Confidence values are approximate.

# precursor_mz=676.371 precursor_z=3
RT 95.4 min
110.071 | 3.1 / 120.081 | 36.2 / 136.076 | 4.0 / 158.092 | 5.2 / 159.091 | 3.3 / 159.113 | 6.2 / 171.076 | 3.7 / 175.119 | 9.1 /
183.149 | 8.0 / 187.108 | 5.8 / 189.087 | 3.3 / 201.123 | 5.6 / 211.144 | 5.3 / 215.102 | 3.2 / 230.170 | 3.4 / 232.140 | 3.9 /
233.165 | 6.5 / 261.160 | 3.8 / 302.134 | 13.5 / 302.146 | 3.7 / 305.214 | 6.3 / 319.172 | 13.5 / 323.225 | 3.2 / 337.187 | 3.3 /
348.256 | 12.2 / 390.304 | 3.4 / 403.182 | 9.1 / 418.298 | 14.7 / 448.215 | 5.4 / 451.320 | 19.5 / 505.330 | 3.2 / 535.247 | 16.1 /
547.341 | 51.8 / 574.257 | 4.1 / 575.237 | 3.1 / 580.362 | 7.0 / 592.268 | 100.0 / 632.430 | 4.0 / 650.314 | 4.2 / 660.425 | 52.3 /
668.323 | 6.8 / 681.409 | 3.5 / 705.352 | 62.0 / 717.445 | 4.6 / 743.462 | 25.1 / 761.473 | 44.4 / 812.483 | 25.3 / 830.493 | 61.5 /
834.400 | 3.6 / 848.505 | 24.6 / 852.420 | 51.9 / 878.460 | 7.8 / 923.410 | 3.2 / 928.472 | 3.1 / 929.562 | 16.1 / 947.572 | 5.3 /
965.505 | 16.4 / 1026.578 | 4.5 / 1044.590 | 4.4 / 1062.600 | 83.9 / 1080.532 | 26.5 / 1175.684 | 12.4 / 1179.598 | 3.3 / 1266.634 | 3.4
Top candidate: [+304.2071]-IEITSVDLFLGSESGR
Certainty: high
Not ruled out: -
Elemental formula: C83[13C]7H148N20[15N]2O30; Theoretical neutral mass: 2026.0907 Da; Bond coverage: 15 of 15; Source protein: Trafficking protein particle complex subunit 11 (Trappc11, D3ZHI8); Location: 682-697; Order taken from the database: none
Peak labels:
110.071 | 3.1 unassigned / 120.081 | 36.2 Imm-F / 136.076 | 4.0 unassigned / 158.092 | 5.2 y1-NH3 / 159.091 | 3.3 unassigned / 159.113 | 6.2 internal SV-CO / 171.076 | 3.7 internal TS-H2O / 175.119 | 9.1 y1 /
183.149 | 8.0 unassigned / 187.108 | 5.8 internal SV / 189.087 | 3.3 internal TS / 201.123 | 5.6 unassigned / 211.144 | 5.3 unassigned / 215.102 | 3.2 internal VD / 230.170 | 3.4 unassigned / 232.140 | 3.9 y2 /
233.165 | 6.5 internal LF-CO / 261.160 | 3.8 internal LF / 302.134 | 13.5 internal SVD / 302.146 | 3.7 y3-NH3 / 305.214 | 6.3 cleaved tag / 319.172 | 13.5 y3 / 323.225 | 3.2 unassigned / 337.187 | 3.3 unassigned /
348.256 | 12.2 unassigned / 390.304 | 3.4 a1 / 403.182 | 9.1 internal TSVD / 418.298 | 14.7 b1 / 448.215 | 5.4 y4 / 451.320 | 19.5 unassigned / 505.330 | 3.2 unassigned / 535.247 | 16.1 y5 /
547.341 | 51.8 b2 / 574.257 | 4.1 y6-H2O / 575.237 | 3.1 y6-NH3 / 580.362 | 7.0 unassigned / 592.268 | 100.0 y6 / 632.430 | 4.0 a3 / 650.314 | 4.2 unassigned / 660.425 | 52.3 b3 /
668.323 | 6.8 unassigned / 681.409 | 3.5 unassigned / 705.352 | 62.0 y7 / 717.445 | 4.6 unassigned / 743.462 | 25.1 b4-H2O / 761.473 | 44.4 b4 / 812.483 | 25.3 unassigned / 830.493 | 61.5 b5-H2O /
834.400 | 3.6 unassigned / 848.505 | 24.6 b5 / 852.420 | 51.9 y8 / 878.460 | 7.8 unassigned / 923.410 | 3.2 unassigned / 928.472 | 3.1 unassigned / 929.562 | 16.1 b6-H2O / 947.572 | 5.3 b6 /
965.505 | 16.4 y9 / 1026.578 | 4.5 unassigned / 1044.590 | 4.4 b7-H2O / 1062.600 | 83.9 b7 / 1080.532 | 26.5 y10 / 1175.684 | 12.4 b8 / 1179.598 | 3.3 y11 / 1266.634 | 3.4 y12

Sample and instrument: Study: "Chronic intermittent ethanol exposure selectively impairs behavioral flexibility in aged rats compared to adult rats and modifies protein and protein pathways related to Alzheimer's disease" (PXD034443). Material from Rattus norvegicus was analysed. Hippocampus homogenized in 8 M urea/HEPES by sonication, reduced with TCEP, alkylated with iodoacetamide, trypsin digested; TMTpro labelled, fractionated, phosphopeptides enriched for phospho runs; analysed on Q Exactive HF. Protease: trypsin. Data were collected on Q Exactive HF.